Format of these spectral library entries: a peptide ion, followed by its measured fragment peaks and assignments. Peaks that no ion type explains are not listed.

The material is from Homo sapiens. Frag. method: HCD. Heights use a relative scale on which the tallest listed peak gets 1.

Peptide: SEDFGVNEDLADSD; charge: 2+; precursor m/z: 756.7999
134.044 0.162 y1; 189.087 0.114 a2; 203.066 0.490 y2-H2O
217.081 0.217 b2; 221.076 1.000 y2; 318.093 0.216 y3-H2O
332.107 0.468 b3; 336.102 0.274 y3; 359.118 0.144 NED internal
389.128 0.252 y4-H2O; 407.140 0.142 y4; 472.203 0.174 NEDL internal
502.215 0.149 y5-H2O; 518.185 0.237 b5-H2O; 520.226 0.157 y5
536.194 0.196 b5; 607.273 0.157 a6; 617.251 0.331 b6-H2O
635.263 0.734 b6; 860.330 0.218 b8-H2O; 878.338 0.621 b8
993.374 0.173 b9; 1089.444 0.111 b10-NH3; 1106.461 0.190 b10
1177.493 0.139 b11
Reliability: 0.99

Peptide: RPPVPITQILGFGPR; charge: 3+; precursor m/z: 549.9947
101.071 0.187 imm Q; 120.081 0.880 imm F; 175.119 0.275 y1
183.150 0.220 PI-CO internal; 199.180 0.137 IL-CO internal; 211.144 0.158 PI internal
215.139 0.133 IT internal; 227.176 0.112 IL internal; 230.114 0.149 TQ internal
255.145 0.166 y2-NH3; 274.172 0.179 b5²⁺; 294.182 0.149 PPV internal
312.165 0.159 y3-NH3; 329.193 0.150 y3; 422.291 0.157 a4
450.283 0.760 b4; 476.264 0.195 y4; 533.284 1.000 y5
632.426 0.195 a6; 646.368 0.876 y6; 660.423 0.309 b6
759.454 0.334 y7; 861.534 0.177 a8; 887.508 0.161 y8
889.526 0.571 b8; 974.614 0.172 a9; 988.560 0.121 y9
1002.610 0.160 b9
Reliability: 0.99

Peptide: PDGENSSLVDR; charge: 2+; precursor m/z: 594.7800
175.121 1.000 y1; 185.095 0.360 a2; 213.090 0.697 b2
270.111 0.110 b3; 290.148 0.086 y2; 389.218 0.090 y3
399.156 0.330 b4; 502.304 0.140 y4; 589.339 0.323 y5
676.375 0.417 y6; 790.417 0.525 y7; 919.453 0.120 y8
976.481 0.868 y9; 1074.491 0.104 y10-NH3; 1091.508 0.894 y10
Reliability: 0.90

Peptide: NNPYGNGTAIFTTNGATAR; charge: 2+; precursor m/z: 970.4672
136.076 0.228 imm Y; 175.119 0.276 y1; 212.067 0.125 b2-NH3
229.093 0.435 b2; 233.129 0.369 PY-CO internal; 261.123 0.171 PY internal
309.119 0.126 b3-NH3; 318.145 0.126 PYG internal; 326.146 0.172 b3
432.189 0.144 NPYG internal; 472.185 0.112 b4-NH3; 475.263 0.068 y5
589.304 0.112 y6; 690.354 0.198 y7; 791.402 0.357 y8
847.414 0.061 y17-H2O²⁺; 847.912 0.157 y17-NH3²⁺; 856.433 0.262 y17²⁺
938.470 1.000 y9; 1051.552 0.503 y10; 1122.596 0.494 y11
1223.643 0.179 y12; 1280.660 0.432 y13; 1394.704 0.225 y14
1434.701 0.061 y15-NH3; 1451.730 0.578 y15; 1614.772 0.199 y16
1711.833 0.192 y17
Reliability: 0.99